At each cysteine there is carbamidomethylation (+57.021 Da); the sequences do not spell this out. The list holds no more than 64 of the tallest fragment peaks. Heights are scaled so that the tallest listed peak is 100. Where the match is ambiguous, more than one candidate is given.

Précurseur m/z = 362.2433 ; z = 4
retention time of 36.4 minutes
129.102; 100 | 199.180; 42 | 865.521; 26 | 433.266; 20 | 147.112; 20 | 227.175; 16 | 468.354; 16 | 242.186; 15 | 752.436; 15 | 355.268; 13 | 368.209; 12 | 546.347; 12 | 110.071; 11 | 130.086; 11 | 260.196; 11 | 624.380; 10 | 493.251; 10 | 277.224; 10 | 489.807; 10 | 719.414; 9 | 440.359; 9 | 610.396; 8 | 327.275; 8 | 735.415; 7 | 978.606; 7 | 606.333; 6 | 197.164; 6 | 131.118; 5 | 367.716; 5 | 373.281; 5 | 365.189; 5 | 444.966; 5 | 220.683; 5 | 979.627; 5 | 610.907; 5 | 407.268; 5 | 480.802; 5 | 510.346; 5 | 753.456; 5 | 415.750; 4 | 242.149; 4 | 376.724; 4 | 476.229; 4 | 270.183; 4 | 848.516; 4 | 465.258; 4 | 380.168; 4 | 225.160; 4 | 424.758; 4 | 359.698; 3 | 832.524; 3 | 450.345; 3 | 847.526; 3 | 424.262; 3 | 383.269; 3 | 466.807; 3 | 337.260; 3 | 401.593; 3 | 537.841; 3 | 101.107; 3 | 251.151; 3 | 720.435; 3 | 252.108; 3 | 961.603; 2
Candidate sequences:
1) LLKLILQNHILK [secure]
Theoretical neutral mass: 1444.9494 Da
Error: -3.6 ppm
Explained intensity: 79%
Species: Homo sapiens
Observed mass: 1444.944 Da
What each peak is: 101.11 [immonium K] | 110.07 [immonium H] | 129.10 [y1-18] | 130.09 [y1-17] | 147.11 [y1] | 199.18 [a2] | 227.18 [b2] | 242.15 [int LQ] | 242.19 [y2-18] | 251.15 [int HI] | 252.11 [int NH] | 260.20 [y2] | 327.28 [a3] | 337.26 [b3-18] | 355.27 [b3] | 368.21 [y6-17(2+)] | 373.28 [y3] | 376.72 [y6(2+)] | 380.17 [int QNH] | 407.27 [y10(3+)] | 424.76 [y7-17(2+)] | 433.27 [y7(2+)] | 440.36 [a4] | 444.97 [y11(3+)] | 450.35 [b4-18] | 468.35 [b4] | 489.81 [y8(2+)] | 493.25 [int LQNH] | 510.35 [y4] | 537.84 [y9-17(2+)] | 546.35 [y9(2+)] | 610.40 [y10(2+)] | 624.38 [y5] | 735.42 [y6-17] | 752.44 [y6] | 865.52 [y7] | 978.61 [y8]

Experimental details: This sample is of Homo sapiens origin. Cleaved with trypsin. Which fragmentation method? HCD.